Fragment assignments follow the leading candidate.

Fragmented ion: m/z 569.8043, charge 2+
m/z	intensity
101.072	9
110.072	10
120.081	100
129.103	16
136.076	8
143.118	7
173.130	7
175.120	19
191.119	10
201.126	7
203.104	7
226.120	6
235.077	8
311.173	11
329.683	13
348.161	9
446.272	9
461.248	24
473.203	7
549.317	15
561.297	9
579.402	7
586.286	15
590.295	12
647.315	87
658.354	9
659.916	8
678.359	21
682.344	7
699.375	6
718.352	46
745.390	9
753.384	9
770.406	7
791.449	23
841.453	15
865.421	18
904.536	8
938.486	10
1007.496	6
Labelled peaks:
175.120,y1 +R
549.317,y4 +FIN
678.359,y5 +E
791.449,y6 +L
904.536,y7 +L
235.077,b2 +M(ox)S
348.161,b3 +L
461.248,b4 +L
590.295,b5 +E
561.297,precursor-NH3++
120.081,imm. F
Proposed peptide: M(ox)SLLEFINR
Est. probability: 0.99
Other possibilities: none in contention
Mods: oxidation on M1 | Chemical formula: C50H83N13O15S | Intensity explained: 39% | Order not shown by the fragments: M1-S2, F6-N8
Probable second peptide in the scan: TEQNLLAAFAGESQAR (3+), giving b4 473.203, b5 586.286, y6 647.315, b6 699.375, y7 718.352, b7 770.406, b8 841.453, y8 865.421, y10 1007.496

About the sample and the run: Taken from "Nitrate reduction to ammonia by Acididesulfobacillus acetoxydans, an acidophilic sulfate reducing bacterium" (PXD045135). The biological source of the sample is Acididesulfobacillus acetoxydans. Sample details: strain: DSM 29876; material: cells; medium: anoxic basal medium with glycerol and yeast extract; time: mid-exponential phase; treatment: nitrate as electron acceptor (20 mM nitrate). Protease used: trypsin. Tandem mass spectra were obtained on Orbitrap Exploris 480 by means of HCD fragmentation.